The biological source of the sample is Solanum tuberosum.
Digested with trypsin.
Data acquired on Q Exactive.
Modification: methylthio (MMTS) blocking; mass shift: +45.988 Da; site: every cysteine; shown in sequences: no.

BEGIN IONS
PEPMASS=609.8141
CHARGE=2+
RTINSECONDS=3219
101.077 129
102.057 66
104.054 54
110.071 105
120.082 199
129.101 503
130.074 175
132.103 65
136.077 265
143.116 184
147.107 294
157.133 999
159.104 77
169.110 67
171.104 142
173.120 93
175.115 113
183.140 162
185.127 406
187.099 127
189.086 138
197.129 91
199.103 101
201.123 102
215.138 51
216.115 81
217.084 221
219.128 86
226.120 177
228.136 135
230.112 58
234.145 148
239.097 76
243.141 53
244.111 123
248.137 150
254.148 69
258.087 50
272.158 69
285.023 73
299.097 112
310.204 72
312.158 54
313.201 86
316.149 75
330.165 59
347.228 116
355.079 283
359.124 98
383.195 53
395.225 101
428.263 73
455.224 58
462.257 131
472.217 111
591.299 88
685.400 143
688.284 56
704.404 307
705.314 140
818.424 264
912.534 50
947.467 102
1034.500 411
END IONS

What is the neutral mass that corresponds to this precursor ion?
From (m/z − 1.00728) × 2 we get 1217.614 Da.

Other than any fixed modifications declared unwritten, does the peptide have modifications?
No.

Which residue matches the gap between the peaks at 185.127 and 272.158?
Observed 87.031, residue mass 87.032, matched to serine (S).

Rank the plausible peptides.
1) ALSELNEDLSK, probability 99%

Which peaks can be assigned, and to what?
* 129.101 = y1-H2O
* 157.133 = a2
* 185.127 = b2
* 234.145 = y2
* 254.148 = b3-H2O
* 272.158 = b3
* 316.149 = internal-DLS
* 330.165 = internal-LSE
* 347.228 = y3
* 383.195 = b4-H2O
* 462.257 = y4
* 591.299 = y5
* 818.424 = y7
* 947.467 = y8
* 1034.500 = y9

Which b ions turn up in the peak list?
b2 and b3.

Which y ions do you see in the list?
y2, y3, y4, y5, y7, y8 and y9.